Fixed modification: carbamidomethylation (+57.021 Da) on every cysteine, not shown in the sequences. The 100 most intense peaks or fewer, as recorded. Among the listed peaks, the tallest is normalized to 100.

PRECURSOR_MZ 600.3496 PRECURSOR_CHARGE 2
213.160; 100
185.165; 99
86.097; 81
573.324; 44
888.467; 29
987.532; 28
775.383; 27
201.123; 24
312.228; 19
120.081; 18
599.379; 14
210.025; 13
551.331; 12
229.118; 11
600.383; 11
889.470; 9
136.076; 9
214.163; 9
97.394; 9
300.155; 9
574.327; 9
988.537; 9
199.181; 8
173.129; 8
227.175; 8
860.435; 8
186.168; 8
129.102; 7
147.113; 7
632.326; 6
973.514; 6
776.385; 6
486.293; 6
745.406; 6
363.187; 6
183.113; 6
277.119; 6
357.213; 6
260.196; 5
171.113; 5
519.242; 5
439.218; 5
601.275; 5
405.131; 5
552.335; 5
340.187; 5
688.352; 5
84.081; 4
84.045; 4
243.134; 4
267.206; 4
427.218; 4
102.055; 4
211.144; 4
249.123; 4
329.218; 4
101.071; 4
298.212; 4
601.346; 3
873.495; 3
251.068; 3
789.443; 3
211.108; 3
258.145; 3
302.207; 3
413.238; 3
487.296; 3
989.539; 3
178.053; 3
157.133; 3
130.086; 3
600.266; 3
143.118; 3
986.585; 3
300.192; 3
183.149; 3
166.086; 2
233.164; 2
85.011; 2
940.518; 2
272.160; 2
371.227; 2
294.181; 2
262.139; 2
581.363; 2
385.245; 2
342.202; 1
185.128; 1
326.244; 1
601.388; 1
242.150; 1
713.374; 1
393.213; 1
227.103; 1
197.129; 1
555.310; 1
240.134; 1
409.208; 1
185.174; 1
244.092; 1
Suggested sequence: VLVISDPLTDK
Confidence: 0.99
Mods: none; Elemental formula: C54H94N12O18; Precursor mass error: +3.1 ppm; Backbone bonds with an ion: 8 of 10; Protein's organism: Porites lobata; Precursor neutral mass: 1198.685 Da; Order taken from the database: V1-L2, P7-L8
Assigned peaks: y1 (147.113), y2 (262.139), y3 (363.187), y5 (573.324), y6 (688.352), y7 (775.383), y8 (888.467), y9 (987.532), b2 (213.160), b3 (312.228), y1-18 (129.102), y1-17 (130.086), y5-18 (555.310), a2 (185.165), int IS-28 (173.129), int IS-18 (183.113), int PL-28 (183.149), int IS (201.123), int PL (211.144), int VIS (300.192), int LVI (326.244), int DPLT (427.218), imm. K-17 (84.081), imm. L/I (86.097), a2 M+1 (186.168), b2 M+1 (214.163), y5 M+1 (574.327), y7 M+1 (776.385), y8 M+1 (889.470), y9 M+1 (988.537), y9 M+2 (989.539)
Probable co-eluting peptide: EVLDLLDQEK, 2+, precursor 601.32. Ions: b2 (229.118), b3 (342.202), y4 (519.242), y5 (632.326), y6 (745.406), y7 (860.435), y8 (973.514)

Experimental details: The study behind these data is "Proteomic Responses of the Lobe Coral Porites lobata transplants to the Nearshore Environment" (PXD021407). Organism of origin: Porites lobata. Sample details: material: coral fragment; extract: host S9 post-mitochondrial protein fraction, tryptic digest. Proteins were digested with trypsin. Run on Q Exactive, fragmented with HCD.